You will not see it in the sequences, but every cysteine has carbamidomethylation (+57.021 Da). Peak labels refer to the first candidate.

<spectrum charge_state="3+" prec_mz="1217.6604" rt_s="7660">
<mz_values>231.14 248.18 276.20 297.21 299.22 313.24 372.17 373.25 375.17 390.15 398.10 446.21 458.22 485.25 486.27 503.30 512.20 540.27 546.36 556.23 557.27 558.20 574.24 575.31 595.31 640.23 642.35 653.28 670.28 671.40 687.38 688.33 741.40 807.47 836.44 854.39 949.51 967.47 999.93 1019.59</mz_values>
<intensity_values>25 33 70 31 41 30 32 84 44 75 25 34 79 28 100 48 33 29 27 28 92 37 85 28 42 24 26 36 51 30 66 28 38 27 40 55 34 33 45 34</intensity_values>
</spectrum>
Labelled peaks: 248.18 y2; 595.31 y5; 807.47 y7; 1019.59 y9; 999.93 y18(2+); 276.20 b2; 390.15 b3; 503.30 b4; 574.24 b5; 687.38 b6; 231.14 y2-NH3; 372.17 b3-H2O; 485.25 b4-H2O; 486.27 b4-NH3; 556.23 b5-H2O; 557.27 b5-NH3; 546.36 a5; 558.20 b5-NH3 iso1; 575.31 b5 iso1; 688.33 b6 iso1
Top hit: QFNIALPAQTLETLIPHVQVTSTEPDLVSFLTK
Confidence: 90%
Mods: none | Chemical formula: C167H268N40O51 | Theoretical neutral mass: 3649.9607 Da | Error: -0.4 ppm | Bond coverage: 10 of 32 | Measured neutral mass: 3649.959 Da

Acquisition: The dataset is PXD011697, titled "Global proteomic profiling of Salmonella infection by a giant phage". Sample details: organism: Salmonella enterica serovar Typhimurium; material: cells; medium: M9CA medium with glucose. The digest was prepared with trypsin. The instrument used was Orbitrap Fusion Lumos. Fragment m/z values are accurate only to about 0.5.